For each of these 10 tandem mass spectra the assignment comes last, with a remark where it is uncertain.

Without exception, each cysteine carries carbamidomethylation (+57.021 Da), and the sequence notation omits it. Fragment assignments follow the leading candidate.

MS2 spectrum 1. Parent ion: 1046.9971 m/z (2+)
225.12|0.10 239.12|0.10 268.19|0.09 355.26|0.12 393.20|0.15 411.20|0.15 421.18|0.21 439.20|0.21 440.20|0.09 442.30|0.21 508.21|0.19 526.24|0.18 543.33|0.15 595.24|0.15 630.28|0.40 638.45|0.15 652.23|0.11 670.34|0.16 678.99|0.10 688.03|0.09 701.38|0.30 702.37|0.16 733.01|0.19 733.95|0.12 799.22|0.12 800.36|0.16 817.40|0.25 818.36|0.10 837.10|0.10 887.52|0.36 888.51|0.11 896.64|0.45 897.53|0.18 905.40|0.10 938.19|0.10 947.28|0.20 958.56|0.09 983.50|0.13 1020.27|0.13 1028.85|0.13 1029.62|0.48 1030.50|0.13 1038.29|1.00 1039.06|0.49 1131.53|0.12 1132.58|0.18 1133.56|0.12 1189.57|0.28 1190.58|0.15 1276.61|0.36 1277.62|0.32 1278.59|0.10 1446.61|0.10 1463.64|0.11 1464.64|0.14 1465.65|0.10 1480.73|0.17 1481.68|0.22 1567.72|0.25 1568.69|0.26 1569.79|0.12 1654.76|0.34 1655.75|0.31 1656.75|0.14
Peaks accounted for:
  268.19 y2
  355.26 y3
  411.20 a4
  421.18 b4-H2O
  439.20 b4
  442.30 y4
  508.21 b5-H2O
  526.24 b5
  543.33 y5
  595.24 b6-H2O
  630.28 y6
  652.23 b7-H2O
  670.34 b7
  701.38 y7
  702.37 y7 13C
  800.36 y8
  817.40 b8
  818.36 b8 13C
  887.52 y9
  888.51 y9 13C
  896.64 y19++
  958.56 y10
  1038.29 parent-H2O++
  1132.58 y12
  1133.56 y12 13C
  1189.57 y13
  1190.58 y13 13C
  1276.61 y14
  1277.62 y14 13C
  1463.64 b16
  1480.73 y16
  1567.72 y17
  1568.69 y17 13C
  1654.76 y18
  1655.75 y18 13C
Sequence: EATHSSGFSGSSASVASTSSIK[+8.0142]
How sure: 0.99
Molecular formula: C79[13C]6H137N23[15N]2O36
Precursor error: -0.2 ppm
Organism: Homo sapiens

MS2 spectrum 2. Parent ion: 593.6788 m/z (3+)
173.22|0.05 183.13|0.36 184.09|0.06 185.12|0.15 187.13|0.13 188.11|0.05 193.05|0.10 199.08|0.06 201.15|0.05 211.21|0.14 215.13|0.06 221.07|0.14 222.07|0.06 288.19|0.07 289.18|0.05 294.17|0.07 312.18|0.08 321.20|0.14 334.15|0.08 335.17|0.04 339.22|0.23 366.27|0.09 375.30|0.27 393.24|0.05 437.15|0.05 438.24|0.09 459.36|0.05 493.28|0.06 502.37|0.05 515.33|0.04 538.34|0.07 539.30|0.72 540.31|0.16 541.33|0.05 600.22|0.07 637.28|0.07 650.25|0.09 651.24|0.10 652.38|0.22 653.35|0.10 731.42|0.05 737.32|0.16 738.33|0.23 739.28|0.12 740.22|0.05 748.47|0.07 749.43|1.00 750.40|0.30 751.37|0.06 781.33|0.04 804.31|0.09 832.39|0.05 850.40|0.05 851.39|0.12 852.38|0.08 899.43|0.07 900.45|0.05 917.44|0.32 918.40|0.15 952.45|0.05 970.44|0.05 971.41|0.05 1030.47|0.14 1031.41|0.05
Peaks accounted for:
  185.12 y1
  321.20 y3-H2O
  339.22 y3
  375.30 y7++
  438.24 y4
  459.36 b8++
  515.33 b4
  539.30 y5
  540.31 y5 13C
  652.38 y6
  653.35 y6 13C
  749.43 y7
  750.40 y7 13C
  899.43 b8-H2O
  917.44 b8
  918.40 b8 13C
  1030.47 b9
  1031.41 b9 13C
Sequence: IK[+8.0142]K[+8.0142]EEDSAIPITVPGR[+10.0083]
How sure: 0.99
Molecular formula: C59[13C]18H133N13[15N]8O25
Precursor error: -0.1 ppm
Organism: Homo sapiens

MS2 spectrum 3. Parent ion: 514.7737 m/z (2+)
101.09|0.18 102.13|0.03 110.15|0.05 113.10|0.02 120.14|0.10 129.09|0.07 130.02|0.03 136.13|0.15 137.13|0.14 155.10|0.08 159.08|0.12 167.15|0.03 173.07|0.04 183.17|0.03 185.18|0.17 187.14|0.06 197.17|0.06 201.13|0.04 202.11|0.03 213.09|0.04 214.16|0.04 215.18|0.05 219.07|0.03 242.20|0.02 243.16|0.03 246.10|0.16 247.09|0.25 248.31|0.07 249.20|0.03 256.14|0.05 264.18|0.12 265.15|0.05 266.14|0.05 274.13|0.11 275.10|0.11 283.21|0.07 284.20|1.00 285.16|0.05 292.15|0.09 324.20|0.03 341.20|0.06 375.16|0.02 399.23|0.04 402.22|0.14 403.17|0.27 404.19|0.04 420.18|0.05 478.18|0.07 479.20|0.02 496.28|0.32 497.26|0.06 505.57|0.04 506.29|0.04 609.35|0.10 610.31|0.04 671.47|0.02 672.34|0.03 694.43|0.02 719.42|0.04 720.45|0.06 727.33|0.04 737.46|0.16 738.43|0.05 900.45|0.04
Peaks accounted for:
  101.09 a1
  136.13 Y immonium
  167.15 y1-H2O
  185.18 y1
  264.18 a2
  274.13 b2-H2O
  284.20 y2
  292.15 b2
  399.23 y3
  402.22 b3-H2O
  403.17 b3-NH3
  404.19 b3-NH3 13C
  420.18 b3
  478.18 y4-H2O
  496.28 y4
  497.26 y4 13C
  609.35 y5
  610.31 y5 13C
  719.42 y6-H2O
  720.45 y6-NH3
  727.33 b6-H2O
  737.46 y6
  738.43 y6 13C
  900.45 y7
Sequence: QYQIPDVR[+10.0083]
How sure: 0.99
Molecular formula: C39[13C]6H71N9[15N]4O14
Precursor error: +0.2 ppm
Organism: Homo sapiens

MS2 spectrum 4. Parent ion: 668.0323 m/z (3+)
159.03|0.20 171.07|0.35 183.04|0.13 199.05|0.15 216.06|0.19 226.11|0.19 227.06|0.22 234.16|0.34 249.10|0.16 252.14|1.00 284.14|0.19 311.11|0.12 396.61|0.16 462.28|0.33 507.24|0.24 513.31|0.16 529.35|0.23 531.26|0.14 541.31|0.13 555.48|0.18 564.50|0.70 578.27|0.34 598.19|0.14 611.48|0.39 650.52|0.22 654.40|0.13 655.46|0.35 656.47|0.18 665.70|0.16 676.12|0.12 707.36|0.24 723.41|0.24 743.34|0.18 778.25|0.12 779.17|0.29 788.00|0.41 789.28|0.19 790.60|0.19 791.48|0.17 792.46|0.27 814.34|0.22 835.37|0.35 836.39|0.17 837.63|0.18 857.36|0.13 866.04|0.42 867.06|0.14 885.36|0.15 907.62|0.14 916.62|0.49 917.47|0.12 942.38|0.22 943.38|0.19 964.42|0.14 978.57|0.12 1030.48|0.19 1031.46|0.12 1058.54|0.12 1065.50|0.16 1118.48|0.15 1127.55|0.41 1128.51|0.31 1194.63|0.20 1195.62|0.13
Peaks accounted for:
  159.03 W immonium
  171.07 b2
  234.16 y2-H2O
  252.14 y2
  311.11 b4-H2O
  462.28 y4
  611.48 y16+++
  655.46 y6
  656.47 y6 13C
  723.41 y12++
  788.00 y13++
  792.46 y7
  837.63 y14++
  866.04 y15++
  907.62 y16-H2O++
  916.62 y16++
  978.57 y8
  1065.50 y9
  1194.63 y10
  1195.62 y10 13C
Sequence: GITGVEDK[+8.0142]ESWHGK[+8.0142]PLPK[+8.0142]
How sure: 0.99
Molecular formula: C71[13C]18H140N18[15N]6O27
Precursor error: +0.2 ppm
Organism: Homo sapiens

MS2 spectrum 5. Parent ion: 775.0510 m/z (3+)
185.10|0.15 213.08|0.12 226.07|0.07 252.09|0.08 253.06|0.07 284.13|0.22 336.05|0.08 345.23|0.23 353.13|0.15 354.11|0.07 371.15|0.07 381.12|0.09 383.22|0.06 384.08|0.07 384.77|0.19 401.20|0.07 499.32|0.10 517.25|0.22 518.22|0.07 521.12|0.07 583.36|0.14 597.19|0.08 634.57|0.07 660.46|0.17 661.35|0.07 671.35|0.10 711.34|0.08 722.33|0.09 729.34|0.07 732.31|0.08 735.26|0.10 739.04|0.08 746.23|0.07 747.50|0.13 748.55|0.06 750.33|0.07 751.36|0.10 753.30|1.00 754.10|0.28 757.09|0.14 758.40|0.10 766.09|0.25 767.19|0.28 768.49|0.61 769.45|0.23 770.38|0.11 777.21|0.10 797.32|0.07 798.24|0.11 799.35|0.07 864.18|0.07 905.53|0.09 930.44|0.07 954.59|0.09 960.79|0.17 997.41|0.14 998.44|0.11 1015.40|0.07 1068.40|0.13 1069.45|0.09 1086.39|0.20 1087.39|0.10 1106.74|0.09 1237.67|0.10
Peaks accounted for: no assignments
Sequence: not identified

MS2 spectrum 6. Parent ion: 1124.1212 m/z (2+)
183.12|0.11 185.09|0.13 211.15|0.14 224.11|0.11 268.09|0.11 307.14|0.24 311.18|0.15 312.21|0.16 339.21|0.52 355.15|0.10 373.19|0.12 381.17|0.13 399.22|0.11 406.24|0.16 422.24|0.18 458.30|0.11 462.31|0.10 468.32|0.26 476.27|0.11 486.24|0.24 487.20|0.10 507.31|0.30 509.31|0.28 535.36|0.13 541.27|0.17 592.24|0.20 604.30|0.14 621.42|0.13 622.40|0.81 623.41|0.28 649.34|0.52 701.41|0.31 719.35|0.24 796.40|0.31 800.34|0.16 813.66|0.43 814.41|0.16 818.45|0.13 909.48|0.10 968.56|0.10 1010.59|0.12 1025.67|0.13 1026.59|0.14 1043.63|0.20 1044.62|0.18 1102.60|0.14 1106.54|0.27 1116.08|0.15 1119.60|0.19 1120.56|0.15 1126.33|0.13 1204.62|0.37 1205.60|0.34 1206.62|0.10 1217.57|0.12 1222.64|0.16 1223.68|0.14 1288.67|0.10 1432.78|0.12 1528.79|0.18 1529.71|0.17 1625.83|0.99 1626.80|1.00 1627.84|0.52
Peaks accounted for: no assignments
Sequence: no peptide assigned

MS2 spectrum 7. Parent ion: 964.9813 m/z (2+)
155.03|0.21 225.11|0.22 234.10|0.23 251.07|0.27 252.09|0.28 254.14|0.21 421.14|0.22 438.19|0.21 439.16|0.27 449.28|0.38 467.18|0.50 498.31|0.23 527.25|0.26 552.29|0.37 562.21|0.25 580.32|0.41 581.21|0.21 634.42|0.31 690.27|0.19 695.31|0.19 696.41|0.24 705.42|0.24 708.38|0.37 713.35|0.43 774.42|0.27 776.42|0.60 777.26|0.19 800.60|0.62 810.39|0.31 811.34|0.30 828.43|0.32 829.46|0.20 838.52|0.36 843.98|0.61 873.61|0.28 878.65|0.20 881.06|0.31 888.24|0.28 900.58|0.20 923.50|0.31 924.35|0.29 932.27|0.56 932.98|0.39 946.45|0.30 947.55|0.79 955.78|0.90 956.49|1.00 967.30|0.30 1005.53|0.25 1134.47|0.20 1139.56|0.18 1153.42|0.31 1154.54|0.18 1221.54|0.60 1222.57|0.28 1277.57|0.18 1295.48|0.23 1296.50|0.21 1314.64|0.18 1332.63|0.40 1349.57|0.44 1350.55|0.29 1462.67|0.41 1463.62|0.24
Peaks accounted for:
  155.03 y1
  225.11 b2-H2O
  254.14 y2
  439.16 a4
  467.18 b4
  498.31 y4
  552.29 a5
  562.21 b5-H2O
  580.32 b5
  581.21 b5 13C
  634.42 y5
  690.27 b6-H2O
  705.42 y6
  708.38 b6
  776.42 y7
  800.60 y14++
  838.52 b15++
  843.98 y15++
  900.58 y16++
  955.78 parent-H2O++
  1005.53 y9
  1134.47 y10
  1153.42 b10
  1154.54 b10 13C
  1221.54 y11
  1222.57 y11 13C
  1277.57 b12-H2O
  1295.48 b12
  1296.50 b12 13C
  1349.57 y12
  1350.55 y12 13C
  1462.67 y13
  1463.62 y13 13C
Sequence: ELSHLQSENDAAK[+8.0142]DEVK[+8.0142]
How sure: 0.99
Molecular formula: C67[13C]12H129N19[15N]4O32
Precursor error: +1.2 ppm
Organism: Homo sapiens

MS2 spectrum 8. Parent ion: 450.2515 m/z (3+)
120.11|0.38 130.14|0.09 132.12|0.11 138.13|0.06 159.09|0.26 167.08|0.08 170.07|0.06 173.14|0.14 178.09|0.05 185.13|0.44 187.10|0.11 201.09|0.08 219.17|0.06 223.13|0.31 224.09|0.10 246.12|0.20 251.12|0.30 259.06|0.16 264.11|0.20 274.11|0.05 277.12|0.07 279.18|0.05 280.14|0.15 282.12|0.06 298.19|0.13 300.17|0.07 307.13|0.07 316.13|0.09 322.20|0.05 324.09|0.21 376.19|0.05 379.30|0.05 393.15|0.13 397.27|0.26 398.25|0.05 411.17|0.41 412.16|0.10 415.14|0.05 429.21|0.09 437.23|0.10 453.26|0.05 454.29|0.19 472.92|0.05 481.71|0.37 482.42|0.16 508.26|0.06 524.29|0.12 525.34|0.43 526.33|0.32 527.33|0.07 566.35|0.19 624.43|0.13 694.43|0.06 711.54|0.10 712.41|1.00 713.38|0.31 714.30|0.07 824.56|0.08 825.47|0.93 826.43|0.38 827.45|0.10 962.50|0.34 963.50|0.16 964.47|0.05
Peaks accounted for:
  159.09 W immonium
  167.08 y1-H2O
  173.14 a2
  185.13 y1
  201.09 b2
  280.14 y2-H2O
  298.19 y2
  379.30 y3-H2O
  397.27 y3
  398.25 y3 13C
  472.92 y7-H2O++
  481.71 y7++
  508.26 y4-H2O
  524.29 b4
  694.43 y5-H2O
  712.41 y5
  713.38 y5 13C
  825.47 y6
  826.43 y6 13C
  962.50 y7
  963.50 y7 13C
Sequence: LSWHLWEVLR[+10.0083]
How sure: 0.99
Molecular formula: C59[13C]6H95N13[15N]4O14
Precursor error: -0.0 ppm
Organism: Homo sapiens

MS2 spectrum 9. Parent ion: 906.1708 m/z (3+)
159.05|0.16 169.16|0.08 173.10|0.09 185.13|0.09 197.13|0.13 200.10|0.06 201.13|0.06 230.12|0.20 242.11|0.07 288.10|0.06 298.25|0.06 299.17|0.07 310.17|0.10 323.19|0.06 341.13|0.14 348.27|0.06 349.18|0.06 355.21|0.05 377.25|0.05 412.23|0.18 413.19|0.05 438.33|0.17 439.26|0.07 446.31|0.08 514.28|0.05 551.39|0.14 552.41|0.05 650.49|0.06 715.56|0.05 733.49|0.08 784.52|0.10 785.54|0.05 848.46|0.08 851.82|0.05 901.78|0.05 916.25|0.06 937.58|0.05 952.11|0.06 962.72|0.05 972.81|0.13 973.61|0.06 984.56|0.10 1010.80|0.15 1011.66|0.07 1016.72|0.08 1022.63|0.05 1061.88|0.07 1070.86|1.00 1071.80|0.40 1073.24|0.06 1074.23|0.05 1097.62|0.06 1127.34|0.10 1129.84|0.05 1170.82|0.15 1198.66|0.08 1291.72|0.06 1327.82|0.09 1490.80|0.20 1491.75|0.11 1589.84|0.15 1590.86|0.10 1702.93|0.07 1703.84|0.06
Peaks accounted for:
  159.05 b2
  230.12 b3
  348.27 y3
  349.18 a4
  377.25 b4
  446.31 b5-H2O
  733.49 y6
  848.46 y7
  916.25 y15++
  972.81 y16++
  984.56 y8
  1070.86 y18++
  1097.62 y9
  1127.34 y19++
  1170.82 y20++
  1198.66 y10
  1327.82 y11
  1490.80 y12
  1491.75 y12 13C
  1589.84 y13
  1590.86 y13 13C
  1702.93 y14
  1703.84 y14 13C
Sequence: TGAFSIPVIQIVYETLK[+8.0142]DQQEGK[+8.0142]K[+8.0142]
How sure: 0.99
Molecular formula: C104[13C]18H198N24[15N]6O38
Precursor error: -0.1 ppm
Organism: Homo sapiens

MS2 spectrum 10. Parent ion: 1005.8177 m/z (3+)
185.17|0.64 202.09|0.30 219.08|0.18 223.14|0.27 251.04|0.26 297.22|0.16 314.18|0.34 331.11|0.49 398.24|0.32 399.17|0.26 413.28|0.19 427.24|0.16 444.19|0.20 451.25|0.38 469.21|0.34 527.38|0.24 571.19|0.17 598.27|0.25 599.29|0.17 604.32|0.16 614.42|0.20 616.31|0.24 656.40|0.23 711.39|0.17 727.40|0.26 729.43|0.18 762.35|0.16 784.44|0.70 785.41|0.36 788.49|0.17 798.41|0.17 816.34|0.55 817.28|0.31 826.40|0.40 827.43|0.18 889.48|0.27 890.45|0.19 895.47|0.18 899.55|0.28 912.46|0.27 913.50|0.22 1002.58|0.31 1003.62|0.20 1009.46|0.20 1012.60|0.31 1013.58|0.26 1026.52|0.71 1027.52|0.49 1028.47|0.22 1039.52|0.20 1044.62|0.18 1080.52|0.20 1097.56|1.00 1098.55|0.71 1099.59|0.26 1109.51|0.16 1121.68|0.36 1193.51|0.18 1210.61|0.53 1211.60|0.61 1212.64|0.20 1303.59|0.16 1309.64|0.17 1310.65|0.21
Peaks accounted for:
  185.17 y1
  223.14 a2
  251.04 b2
  297.22 y2-NH3
  314.18 y2
  398.24 b3
  413.28 y3
  451.25 b4-H2O
  469.21 b4
  527.38 y4
  598.27 b5-H2O
  616.31 b5
  656.40 y5
  711.39 b6-H2O
  727.40 y6
  729.43 b6
  784.44 y7
  785.41 y7 13C
  895.47 y8-NH3
  912.46 y8
  1009.46 y9-NH3
  1026.52 y9
  1027.52 y9 13C
  1039.52 b9-H2O
  1080.52 y10-NH3 or y21++
  1097.56 y10
  1098.55 y10 13C
  1210.61 y11
  1309.64 y12 or y25++
Sequence: SYFAFLQTVTGSGMSEVIANQGAENVER[+10.0083]
How sure: 0.99
Molecular formula: C124[13C]6H201N31[15N]4O45S
Precursor error: -0.2 ppm
Organism: Homo sapiens

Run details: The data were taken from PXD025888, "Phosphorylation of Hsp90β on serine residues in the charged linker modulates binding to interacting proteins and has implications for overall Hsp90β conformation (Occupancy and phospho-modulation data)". The sample was prepared from Homo sapiens. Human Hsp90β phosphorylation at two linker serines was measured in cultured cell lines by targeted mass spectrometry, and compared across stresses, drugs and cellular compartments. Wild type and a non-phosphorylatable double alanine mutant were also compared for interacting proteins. MS instrument: Orbitrap Fusion. Fragment masses are of low resolution, good to about 0.5 m/z.